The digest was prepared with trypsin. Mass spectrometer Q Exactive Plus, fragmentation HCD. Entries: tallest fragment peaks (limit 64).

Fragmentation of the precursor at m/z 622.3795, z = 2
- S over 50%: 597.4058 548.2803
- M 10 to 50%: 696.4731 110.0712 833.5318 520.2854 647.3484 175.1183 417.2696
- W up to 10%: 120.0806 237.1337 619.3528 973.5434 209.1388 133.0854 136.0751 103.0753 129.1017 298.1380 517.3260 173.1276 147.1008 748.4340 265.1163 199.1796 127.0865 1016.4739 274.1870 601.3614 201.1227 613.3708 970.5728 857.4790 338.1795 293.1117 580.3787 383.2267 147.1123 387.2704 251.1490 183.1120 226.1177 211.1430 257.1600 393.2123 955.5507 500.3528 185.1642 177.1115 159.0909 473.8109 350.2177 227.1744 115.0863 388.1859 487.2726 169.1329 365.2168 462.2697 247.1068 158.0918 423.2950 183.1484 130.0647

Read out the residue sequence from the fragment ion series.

Neutral mass 1242.744 Da (precursor m/z 622.3795, 2+).

The y series goes from the C-terminus, and its starting value is water plus a proton (19.018):
y1 175.1183: +156.1005 = R
y2 274.1870: +99.0687 = V
y3 387.2704: +113.0834 = L/I
y4 500.3528: +113.0824 = L/I
y5 597.4058: +97.0530 = P
y6 696.4731: +99.0673 = V
y7 833.5318: +137.0587 = H
The whole peptide (MH+) lies 410.22 above the last y ion, matching a stretch that the mass alone does not identify

b series, read from the N-terminus, starting from a proton (1.007):
b(n) 298.1380: +297.1307 = a stretch that the mass alone does not identify
b(n) 548.2803: +250.1423 = a mass that would fit H + L/I
b(n) 647.3484: +99.0681 = V
b(n) 857.4790: +210.1306 = a mass that would fit L/I + P
b(n) 970.5728: +113.0938 = L/I
Difference between MH+ less water and the last b ion: 255.17 = a mass that would fit R + V

Between the cleavages of b 298.1380 and y 833.5318, by the precursor mass: 113.09 = L/I

These steps get as far as [297.1307]LHVPLLVR, leaving the gaps open. L = Leu or Ile.

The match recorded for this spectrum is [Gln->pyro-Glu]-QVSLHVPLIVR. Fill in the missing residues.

- [Gln->pyro-Glu]-QVS: calculated 297.132, observed 297.1307
Calculated mass 1242.745 Da; observed 1242.744 Da.

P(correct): 0.99
Fragment assignments: 175.1183 (y1); 274.1870 (y2); 387.2704 (y3); 500.3528 (y4); 597.4058 (y5); 696.4731 (y6); 833.5318 (y7); 417.2696 (y7++); 473.8109 (y8++); 517.3260 (y9++); 298.1380 (b3); 548.2803 (b5); 647.3484 (b6); 857.4790 (b8); 970.5728 (b9); 158.0918 (y1-NH3); 257.1600 (y2-NH3); 580.3787 (y5-NH3); 393.2123 (b4-H2O); 183.1120 (a2); 520.2854 (a5); 619.3528 (a6); 613.3708 (parent-H2O++); 173.1276 (int(SL-CO)); 183.1484 (int(PL-CO)); 199.1796 (int(LI-CO)); 201.1227 (int(SL)); 209.1388 (int(HV-CO)); 211.1430 (int(PL)); 227.1744 (int(LI)); 237.1337 (int(HV)); 251.1490 (int(LH)); 338.1795 (int(SLH)); 350.2177 (int(LHV)); 423.2950 (int(VPLI)); 110.0712 (H immonium)